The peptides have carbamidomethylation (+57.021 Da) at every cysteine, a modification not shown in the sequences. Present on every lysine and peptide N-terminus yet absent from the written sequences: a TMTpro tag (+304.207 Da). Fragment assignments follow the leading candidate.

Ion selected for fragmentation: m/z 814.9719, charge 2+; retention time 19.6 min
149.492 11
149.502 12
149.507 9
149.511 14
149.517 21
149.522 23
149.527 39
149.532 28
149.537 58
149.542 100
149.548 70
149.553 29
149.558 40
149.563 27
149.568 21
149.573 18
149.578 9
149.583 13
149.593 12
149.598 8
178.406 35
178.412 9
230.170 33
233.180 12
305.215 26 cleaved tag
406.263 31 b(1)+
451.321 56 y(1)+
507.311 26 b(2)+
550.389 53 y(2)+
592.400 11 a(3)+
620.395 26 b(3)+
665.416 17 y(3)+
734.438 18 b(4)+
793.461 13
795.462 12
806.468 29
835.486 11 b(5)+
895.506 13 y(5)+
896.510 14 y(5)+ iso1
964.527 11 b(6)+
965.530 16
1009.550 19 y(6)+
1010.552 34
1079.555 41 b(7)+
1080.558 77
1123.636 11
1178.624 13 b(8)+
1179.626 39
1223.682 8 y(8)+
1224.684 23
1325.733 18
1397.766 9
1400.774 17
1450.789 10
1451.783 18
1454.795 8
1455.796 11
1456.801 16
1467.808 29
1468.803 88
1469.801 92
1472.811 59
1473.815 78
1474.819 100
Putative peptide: TTINTEDVK
Confidence: 99%
Next best: -
Precursor error: +0.9 ppm | Intensity explained: 21% | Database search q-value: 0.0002 | Source protein: Centromere protein S (CENPS, Q8N2Z9) | Taxon: Homo sapiens | Measured neutral mass: 1627.929 Da

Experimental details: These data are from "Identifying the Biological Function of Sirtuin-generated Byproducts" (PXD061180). The sample analysed here came from Homo sapiens. Sample details: strain: HCT116; material: cell lysate; extract: soluble fraction after 48-58 °C heat gradient; multiplexed treatments: water control, O-acetyl-ADP-ribose, ADP-ribose, nicotinamide, NAD, AMP (1 mM each). Digestion of the proteins employed trypsin. Mass spectrometer: Orbitrap Fusion Lumos. Fragmentation method: HCD.